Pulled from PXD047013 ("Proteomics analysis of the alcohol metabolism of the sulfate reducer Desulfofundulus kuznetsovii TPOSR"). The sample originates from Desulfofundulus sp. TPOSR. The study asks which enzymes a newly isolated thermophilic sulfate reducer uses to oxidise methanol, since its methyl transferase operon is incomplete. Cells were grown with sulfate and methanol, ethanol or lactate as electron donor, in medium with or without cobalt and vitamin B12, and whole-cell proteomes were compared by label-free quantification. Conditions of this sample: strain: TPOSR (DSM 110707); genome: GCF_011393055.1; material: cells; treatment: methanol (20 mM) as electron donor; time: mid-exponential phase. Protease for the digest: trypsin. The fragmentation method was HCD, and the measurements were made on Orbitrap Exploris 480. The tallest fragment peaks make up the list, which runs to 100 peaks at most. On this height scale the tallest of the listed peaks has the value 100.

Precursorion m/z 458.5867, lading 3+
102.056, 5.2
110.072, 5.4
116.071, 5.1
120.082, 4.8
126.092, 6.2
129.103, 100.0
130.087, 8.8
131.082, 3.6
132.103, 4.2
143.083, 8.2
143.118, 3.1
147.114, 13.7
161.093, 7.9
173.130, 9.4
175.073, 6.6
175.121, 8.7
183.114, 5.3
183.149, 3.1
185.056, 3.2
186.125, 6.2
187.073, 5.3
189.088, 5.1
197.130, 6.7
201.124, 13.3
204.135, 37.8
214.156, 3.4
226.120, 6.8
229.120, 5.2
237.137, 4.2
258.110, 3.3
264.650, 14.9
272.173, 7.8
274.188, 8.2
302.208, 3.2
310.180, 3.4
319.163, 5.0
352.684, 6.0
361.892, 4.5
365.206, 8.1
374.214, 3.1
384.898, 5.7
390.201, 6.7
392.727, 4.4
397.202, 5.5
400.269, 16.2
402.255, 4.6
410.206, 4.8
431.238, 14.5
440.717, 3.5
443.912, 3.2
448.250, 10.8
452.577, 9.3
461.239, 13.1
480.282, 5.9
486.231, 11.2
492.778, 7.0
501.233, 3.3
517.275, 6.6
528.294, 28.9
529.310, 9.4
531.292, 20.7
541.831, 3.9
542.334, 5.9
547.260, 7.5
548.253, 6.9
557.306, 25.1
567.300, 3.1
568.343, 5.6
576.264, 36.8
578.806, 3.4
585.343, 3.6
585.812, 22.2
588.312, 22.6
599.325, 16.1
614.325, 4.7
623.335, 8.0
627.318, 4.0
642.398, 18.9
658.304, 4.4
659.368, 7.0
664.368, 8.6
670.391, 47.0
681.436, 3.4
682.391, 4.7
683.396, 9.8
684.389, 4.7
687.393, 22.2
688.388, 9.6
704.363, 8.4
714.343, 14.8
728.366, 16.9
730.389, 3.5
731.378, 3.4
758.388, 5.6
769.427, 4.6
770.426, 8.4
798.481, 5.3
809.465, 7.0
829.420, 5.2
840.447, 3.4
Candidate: TVREALKN[+0.9840]AADGK
ID confidence: 99%
Other possibilities: none
Modified residues: deamidation on N8
Elemental formula: C57H100N18O21
Monoisotopic mass: 1372.7310 Da
Backbone bonds with an ion: 9 of 12
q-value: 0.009
Source protein: DNA binding domain-containing protein, excisionase family (SAMN02745219_01704, A0A1M6GEJ8)
Precursor neutral mass: 1372.738 Da
Order not shown by the fragments: T1-V2, R3-A5
Labelled peaks: 102.056 is imm. E, 129.103 is y(1)-H2O, 130.087 is y(1)-NH3, 147.114 is y(1), 173.130 is a(2), 183.114 is b(2)-H2O, 186.125 is y(2)-H2O, 201.124 is b(2), 204.135 is y(2), 258.110 is int N[+0.9840]AA, 319.163 is y(3), 352.684 is y(7)²⁺, 390.201 is y(4), 448.250 is b(8)-H2O²⁺, 452.577 is precursor-H2O³⁺, 461.239 is y(5), 492.778 is b(9)²⁺, 528.294 is b(10)²⁺, 529.310 is a(5), 557.306 is b(5), 576.264 is y(6), 578.806 is y(11)-NH3²⁺, 585.812 is b(11)²⁺, 614.325 is b(12)²⁺, 642.398 is a(6), 670.391 is b(6), 704.363 is y(7), 798.481 is b(7)